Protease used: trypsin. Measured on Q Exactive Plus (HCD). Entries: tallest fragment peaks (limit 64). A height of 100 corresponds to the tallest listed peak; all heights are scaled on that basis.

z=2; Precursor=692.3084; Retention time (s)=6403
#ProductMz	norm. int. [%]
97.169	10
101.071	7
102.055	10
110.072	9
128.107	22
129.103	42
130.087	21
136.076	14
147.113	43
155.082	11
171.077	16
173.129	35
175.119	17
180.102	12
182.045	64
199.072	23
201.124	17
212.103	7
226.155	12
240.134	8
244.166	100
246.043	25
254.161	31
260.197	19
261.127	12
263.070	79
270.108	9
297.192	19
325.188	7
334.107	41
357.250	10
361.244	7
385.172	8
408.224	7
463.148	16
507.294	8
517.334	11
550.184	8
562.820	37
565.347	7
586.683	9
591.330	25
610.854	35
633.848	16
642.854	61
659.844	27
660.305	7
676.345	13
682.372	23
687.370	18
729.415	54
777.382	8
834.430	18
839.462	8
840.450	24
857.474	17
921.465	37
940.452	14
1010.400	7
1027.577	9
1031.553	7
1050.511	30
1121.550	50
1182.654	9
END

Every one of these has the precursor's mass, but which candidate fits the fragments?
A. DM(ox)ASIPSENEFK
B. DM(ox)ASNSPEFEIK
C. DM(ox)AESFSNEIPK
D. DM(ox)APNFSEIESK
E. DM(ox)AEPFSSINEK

The answer is C. Ion matches (b and y): 5 for A, 6 for B, 12 for C, 5 for D and 7 for E.

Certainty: very high, 99%
Peak assignments:
mz,ion
147.113,y1
244.166,y2
357.250,y3
687.370,y6
834.430,y7
921.465,y8
1050.511,y9
1121.550,y10
263.070,b2
334.107,b3
463.148,b4
550.184,b5
129.103,y1-H2O
130.087,y1-NH3
226.155,y2-H2O
199.072,b2-CH4SO
270.108,b3-CH4SO
660.305,p-CH4SO++
102.055,immonium E